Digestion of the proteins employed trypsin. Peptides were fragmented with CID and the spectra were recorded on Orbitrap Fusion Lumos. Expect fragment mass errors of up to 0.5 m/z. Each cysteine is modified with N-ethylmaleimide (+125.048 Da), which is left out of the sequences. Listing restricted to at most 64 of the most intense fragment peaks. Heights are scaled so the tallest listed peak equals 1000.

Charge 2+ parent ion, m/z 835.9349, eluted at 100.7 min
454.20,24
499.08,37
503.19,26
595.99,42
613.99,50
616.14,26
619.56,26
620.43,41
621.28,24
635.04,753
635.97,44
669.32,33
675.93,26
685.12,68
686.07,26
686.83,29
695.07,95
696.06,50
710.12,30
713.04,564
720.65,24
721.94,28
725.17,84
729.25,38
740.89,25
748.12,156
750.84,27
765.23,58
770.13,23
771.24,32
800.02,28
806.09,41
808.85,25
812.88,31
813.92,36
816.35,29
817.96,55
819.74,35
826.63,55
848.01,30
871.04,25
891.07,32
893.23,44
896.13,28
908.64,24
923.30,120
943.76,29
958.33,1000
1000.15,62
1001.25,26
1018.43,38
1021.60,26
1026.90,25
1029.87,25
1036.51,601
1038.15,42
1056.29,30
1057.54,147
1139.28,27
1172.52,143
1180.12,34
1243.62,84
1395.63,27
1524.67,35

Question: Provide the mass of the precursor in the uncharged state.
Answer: 1669.855 Da [(m/z − 1.00728) × 2].

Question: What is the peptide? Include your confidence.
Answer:
1. GLEQADVPLLPFDEK, probability 0.99

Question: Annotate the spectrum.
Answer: {"y8": 958.33, "y5": 635.04, "b10": 1036.51, "b7": 713.04, "y6": 748.12, "y9": 1057.54, "y10": 1172.52, "b9": 923.30, "b7-H2O": 695.07, "y11": 1243.62, "b6": 613.99, "y5 13C": 635.97, "b6-H2O": 595.99, "b10-H2O": 1018.43, "b5": 499.08, "b14": 1524.67, "b13": 1395.63}

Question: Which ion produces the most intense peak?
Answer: m/z: 958.33 | Ion: y8 | Description: the last 8 residues (PLLPFDEK), charge 1+

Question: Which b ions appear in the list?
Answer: b5, b6, b7, b9, b10, b13 and b14.